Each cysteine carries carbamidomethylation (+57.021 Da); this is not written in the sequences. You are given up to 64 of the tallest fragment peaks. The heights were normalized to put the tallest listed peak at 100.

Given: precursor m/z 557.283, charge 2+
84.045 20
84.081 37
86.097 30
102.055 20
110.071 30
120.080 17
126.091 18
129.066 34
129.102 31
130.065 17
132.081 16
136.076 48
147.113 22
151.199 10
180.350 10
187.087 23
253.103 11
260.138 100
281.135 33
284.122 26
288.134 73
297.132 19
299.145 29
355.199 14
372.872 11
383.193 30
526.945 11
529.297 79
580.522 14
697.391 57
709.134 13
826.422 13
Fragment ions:
mz,ion
147.113,y1 +K
529.297,y5
697.391,y7 +PA
826.422,y8 +E
288.134,b2 +TW
129.102,y1-H2O
260.138,a2
284.122,internal-PGE
383.193,internal-PGEV
84.045,imm(E-H2O)
84.081,imm(K-NH3)
102.055,imm(E)
Ranking:
1) TWEPAPGEVK: 0.85
2) none of these: 0.15
Molecular formula: C51H76N12O16
Taxon: Homo sapiens
Precursor neutral mass: 1112.551 Da

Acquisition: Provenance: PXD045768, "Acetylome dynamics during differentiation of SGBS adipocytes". This sample is of Homo sapiens origin. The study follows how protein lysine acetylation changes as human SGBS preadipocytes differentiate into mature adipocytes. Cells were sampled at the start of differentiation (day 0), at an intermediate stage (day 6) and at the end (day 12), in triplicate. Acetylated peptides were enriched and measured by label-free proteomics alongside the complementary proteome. Enzymatic digestion was performed using trypsin. The instrument used was Q Exactive HF.